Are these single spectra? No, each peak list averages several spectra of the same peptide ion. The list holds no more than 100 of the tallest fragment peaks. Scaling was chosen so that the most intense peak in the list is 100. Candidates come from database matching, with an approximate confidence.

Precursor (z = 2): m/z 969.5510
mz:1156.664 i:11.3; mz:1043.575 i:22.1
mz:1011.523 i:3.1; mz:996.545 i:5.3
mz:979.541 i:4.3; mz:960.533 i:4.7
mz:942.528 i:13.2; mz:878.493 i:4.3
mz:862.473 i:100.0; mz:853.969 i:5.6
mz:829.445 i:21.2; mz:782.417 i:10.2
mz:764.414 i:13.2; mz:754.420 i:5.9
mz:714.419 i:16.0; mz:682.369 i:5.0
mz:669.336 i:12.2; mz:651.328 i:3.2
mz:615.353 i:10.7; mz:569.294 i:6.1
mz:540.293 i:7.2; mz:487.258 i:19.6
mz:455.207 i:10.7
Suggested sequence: TIPVEEILTIDVKPGWK
How sure: 99%
Mods: none | Molecular formula: C91H148N20O26 | Share of listed intensity explained: 91%
Fragment ions: 455.207 int. PVEE | 487.258 y4 | 540.293 b5 | 615.353 y5 | 651.328 b6-H2O | 669.336 b6 | 714.419 y6 | 754.420 a7 | 764.414 y13++ | 782.417 b7 | 829.445 y7 | 862.473 y15++ | 942.528 y8 | 960.533 precursor-H2O++ | 996.545 b9 | 1043.575 y9 | 1156.664 y10

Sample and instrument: The sample analysed here came from Zea mays. Precursors were fragmented using CID.